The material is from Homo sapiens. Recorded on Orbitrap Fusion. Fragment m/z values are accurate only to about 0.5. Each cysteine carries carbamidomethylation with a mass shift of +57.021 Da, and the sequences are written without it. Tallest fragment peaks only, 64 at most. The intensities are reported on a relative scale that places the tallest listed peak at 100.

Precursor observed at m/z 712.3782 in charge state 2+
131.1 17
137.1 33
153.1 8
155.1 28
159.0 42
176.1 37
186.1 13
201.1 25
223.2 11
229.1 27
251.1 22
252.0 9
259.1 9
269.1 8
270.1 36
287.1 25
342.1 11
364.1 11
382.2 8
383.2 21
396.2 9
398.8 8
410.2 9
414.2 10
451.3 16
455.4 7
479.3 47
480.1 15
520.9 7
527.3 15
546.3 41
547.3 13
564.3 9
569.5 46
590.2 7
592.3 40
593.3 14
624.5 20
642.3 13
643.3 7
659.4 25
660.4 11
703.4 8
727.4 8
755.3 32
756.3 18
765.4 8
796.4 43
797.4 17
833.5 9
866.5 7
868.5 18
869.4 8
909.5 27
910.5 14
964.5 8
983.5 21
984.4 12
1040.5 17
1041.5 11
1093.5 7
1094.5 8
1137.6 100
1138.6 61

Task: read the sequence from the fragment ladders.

The precursor sits at m/z 712.3782 with charge 2+, so the neutral mass is 1422.742 Da.

y ions, from the C-terminus, starting at water plus a proton (19.018):
y 155.1: +136.1 = a stretch that the mass alone does not identify
y 270.1: +115.0 = D
y 383.2: +113.1 = L/I
y 546.3: +163.1 = Y
y 659.4: +113.1 = L/I
y 796.4: +137.0 = H
y 909.5: +113.1 = L/I
y 1040.5: +131.0 = M
y 1137.6: +97.1 = P
Gap between the last y ion and the whole peptide (MH+): 286.1 = a stretch that the mass alone does not identify

b ions read from the N-terminal end; the starting point is a proton (1.007):
b2 159.0: +158.0 = a gap consistent with A + S, or G + T
b3 287.1: +128.1 = K/Q
b 765.4: +478.3 = a stretch that the mass alone does not identify

What the steps support is [158.0 Da](K/Q)PMLHLYLD[136.1 Da]; they leave the rest open. L stands for leucine or isoleucine, which have the same mass.

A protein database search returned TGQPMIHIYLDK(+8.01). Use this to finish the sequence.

- TG: calculated 158.069, observed 158.0
- K(+8.01): calculated 136.109, observed 136.1
Its calculated mass is 1422.742 Da, and the precursor gives 1422.742.

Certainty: 99%
Peak labels:
1137.6  y9+
1138.6  y9+ isotope
569.5  y9++
796.4  y6+
159.0  b2+
546.3  y4+
270.1  y2+
137.1  y1-H2O+
155.1  y1+
909.5  y7+
287.1  b3+
659.4  y5+
383.2  y3+
131.1  a2+
797.4  y6+ isotope
1040.5  y8+
910.5  y7+ isotope
642.3  y5-NH3+
547.3  y4+ isotope
660.4  y5+ isotope
259.1  a3+
765.4  b7+
398.8  y6++
703.4  prec-H2O++
269.1  b3-H2O+
455.4  y7++
643.3  y5-NH3+ isotope
520.9  y8++